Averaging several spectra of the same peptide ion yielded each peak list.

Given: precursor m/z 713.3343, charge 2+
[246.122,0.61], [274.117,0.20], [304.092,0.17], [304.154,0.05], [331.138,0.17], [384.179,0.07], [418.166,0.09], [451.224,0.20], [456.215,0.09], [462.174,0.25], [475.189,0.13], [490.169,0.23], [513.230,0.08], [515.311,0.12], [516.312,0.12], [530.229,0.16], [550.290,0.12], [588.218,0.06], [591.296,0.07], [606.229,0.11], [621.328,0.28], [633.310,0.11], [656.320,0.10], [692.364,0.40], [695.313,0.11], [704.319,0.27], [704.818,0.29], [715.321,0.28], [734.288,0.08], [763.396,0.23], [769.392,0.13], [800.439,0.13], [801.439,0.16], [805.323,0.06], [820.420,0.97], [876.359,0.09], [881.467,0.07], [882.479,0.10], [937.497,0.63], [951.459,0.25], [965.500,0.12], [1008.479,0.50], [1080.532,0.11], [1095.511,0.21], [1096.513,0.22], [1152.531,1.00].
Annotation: 304.15 y2 | 451.22 y3 | 550.29 y4 | 621.33 y5 | 692.36 y6 | 763.40 y7 | 820.42 y8 | 951.46 y9 | 1008.48 y10 | 1095.51 y11 | 1152.53 y12 | 633.31 y13^2 | 274.12 b2 | 331.14 b3 | 418.17 b4 | 475.19 b5 | 606.23 b6 | 734.29 b8 | 805.32 b9 | 876.36 b10 | 588.22 b6-H2O | 246.12 a2 | 704.32 p-H2O^2 | 704.82 p-NH3^2 | 1096.51 y11+i
Proposed sequence: C(+57.02)IGSGMGAAAVFER
Estimated confidence: 99%
Formula: C59H96N18O19S2
Calculated monoisotopic mass: 1424.6541 Da
Cleavages seen: 12 of 13
Residues whose order the peaks leave open: E13-R14

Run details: The analysed material came from Zea mays. Which fragmentation method? CID.